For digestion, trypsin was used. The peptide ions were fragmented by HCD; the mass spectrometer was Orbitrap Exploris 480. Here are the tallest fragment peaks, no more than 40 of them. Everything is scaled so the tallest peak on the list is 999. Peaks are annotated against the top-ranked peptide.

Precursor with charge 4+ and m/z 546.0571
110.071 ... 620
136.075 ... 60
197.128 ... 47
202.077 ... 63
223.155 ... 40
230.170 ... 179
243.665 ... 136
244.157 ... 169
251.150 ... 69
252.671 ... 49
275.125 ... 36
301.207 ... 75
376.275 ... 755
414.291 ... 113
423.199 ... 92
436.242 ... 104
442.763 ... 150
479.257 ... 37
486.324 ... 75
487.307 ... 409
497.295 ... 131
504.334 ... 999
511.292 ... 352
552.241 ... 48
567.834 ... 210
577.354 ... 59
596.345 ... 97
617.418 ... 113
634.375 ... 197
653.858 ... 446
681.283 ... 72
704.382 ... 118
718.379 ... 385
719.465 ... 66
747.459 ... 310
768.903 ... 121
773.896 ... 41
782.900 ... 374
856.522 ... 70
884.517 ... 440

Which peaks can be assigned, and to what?
110.071 is imm. H; 136.075 is imm. Y; 223.155 is IH-CO internal; 230.170 is intact tag; 244.157 is y2-NH3²⁺; 251.150 is IH internal; 252.671 is y2²⁺; 275.125 is HH internal; 301.207 is b1; 376.275 is y1; 414.291 is b2; 423.199 is HLGD internal; 436.242 is b10³⁺; 442.763 is b6²⁺; 479.257 is b11³⁺; 486.324 is y2-H2O; 487.307 is y2-NH3; 504.334 is y2; 511.292 is b7²⁺; 567.834 is b8²⁺; 577.354 is b3; 596.345 is b9²⁺; 617.418 is y3; 634.375 is b4; 653.858 is b10²⁺; 718.379 is b11²⁺; 719.465 is a5; 747.459 is b5; 773.896 is b12-H2O²⁺; 782.900 is b12²⁺; 856.522 is a6; 884.517 is b6

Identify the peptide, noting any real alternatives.
(tmt)-AIYGIHHLGDEEIQK(tmt)
Match probability: 0.99
Runners-up: none found

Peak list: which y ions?
y1, y2 and y3.

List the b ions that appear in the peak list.
b1, b2, b3, b4, b5, b6, b7, b8, b9, b10, b11 and b12.

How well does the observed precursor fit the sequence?
From the calculated m/z, 546.0572, an error of -0.1 ppm follows.